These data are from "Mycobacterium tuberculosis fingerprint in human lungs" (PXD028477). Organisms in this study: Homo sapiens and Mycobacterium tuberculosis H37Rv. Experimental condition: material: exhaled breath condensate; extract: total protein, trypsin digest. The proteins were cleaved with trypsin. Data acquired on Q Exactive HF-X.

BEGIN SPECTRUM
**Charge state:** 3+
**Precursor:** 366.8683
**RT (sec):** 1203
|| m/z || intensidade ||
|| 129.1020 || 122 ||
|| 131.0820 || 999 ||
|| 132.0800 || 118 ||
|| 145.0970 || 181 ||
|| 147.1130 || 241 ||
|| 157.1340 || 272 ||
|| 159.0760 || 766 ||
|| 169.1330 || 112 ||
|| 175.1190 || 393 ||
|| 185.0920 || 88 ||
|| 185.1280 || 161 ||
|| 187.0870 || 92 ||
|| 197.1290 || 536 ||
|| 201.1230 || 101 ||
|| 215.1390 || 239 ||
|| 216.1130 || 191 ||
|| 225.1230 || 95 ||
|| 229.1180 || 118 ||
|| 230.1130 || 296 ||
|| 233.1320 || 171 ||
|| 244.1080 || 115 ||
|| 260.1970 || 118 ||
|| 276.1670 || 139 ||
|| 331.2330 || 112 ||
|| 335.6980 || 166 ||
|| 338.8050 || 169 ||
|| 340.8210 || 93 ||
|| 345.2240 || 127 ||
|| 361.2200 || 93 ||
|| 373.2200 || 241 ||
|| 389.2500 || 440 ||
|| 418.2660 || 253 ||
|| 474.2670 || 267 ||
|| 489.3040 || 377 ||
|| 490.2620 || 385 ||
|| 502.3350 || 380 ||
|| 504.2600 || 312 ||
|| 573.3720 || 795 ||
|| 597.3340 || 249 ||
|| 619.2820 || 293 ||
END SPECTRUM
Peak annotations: none
Peptide candidates: unknown
Measured neutral mass: 1097.583 Da